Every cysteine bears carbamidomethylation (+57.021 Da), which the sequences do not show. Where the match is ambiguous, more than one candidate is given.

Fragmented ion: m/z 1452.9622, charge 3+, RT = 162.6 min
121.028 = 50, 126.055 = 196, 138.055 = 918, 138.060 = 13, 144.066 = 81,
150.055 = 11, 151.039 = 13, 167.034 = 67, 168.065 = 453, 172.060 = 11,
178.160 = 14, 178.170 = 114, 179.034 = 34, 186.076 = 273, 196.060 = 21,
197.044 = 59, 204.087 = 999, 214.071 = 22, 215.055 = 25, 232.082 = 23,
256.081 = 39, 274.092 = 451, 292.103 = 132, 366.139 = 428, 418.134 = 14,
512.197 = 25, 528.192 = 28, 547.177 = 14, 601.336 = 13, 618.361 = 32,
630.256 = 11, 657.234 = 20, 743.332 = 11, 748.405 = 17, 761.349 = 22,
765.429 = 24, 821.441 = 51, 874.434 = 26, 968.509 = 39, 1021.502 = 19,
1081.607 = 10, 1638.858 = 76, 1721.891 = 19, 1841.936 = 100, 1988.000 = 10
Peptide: MTQESALIFPFLNK carrying about 2718 Da of N-glycan of unsettled composition
Confidence: highly likely, 90%
Alternative assignments: nothing close
Peaks accounted for:
y5 618.361
y6 765.429
b7 761.349
b8 874.434
b9 1021.502
y5-NH3 601.336
y6-NH3 748.405
b6-H2O 630.256
b7-H2O 743.332
oxonium HexNAc fragment 138.055
oxonium HexNAc fragment 144.066
oxonium HexNAc-2H2O 168.065
oxonium HexNAc-H2O 186.076
oxonium HexNAc 204.087
oxonium HexHexNAc 366.139
oxonium Hex2HexNAc 528.192
Y0 1638.858
Y1 1841.936

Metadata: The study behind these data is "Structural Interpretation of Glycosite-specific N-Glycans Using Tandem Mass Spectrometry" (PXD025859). The study develops StrucGP, an algorithm for interpreting site-specific N-glycan structures on intact glycopeptides from tandem mass spectra. Intact glycopeptides from mouse brain, Drosophila cells and a mixture of four standard glycoproteins were analysed, using different combinations of desalting and enrichment columns and exoglycosidase digestions (sialidase, fucosidase, hexosaminidase, galactosidase) to validate the structure assignments. Recorded for this sample: organism: Mus musculus; material: brain; treatment: untreated; extract: C18 desalting, MAX then HILIC glycopeptide enrichment. The protease here was trypsin. Setup: Orbitrap Fusion Lumos, HCD.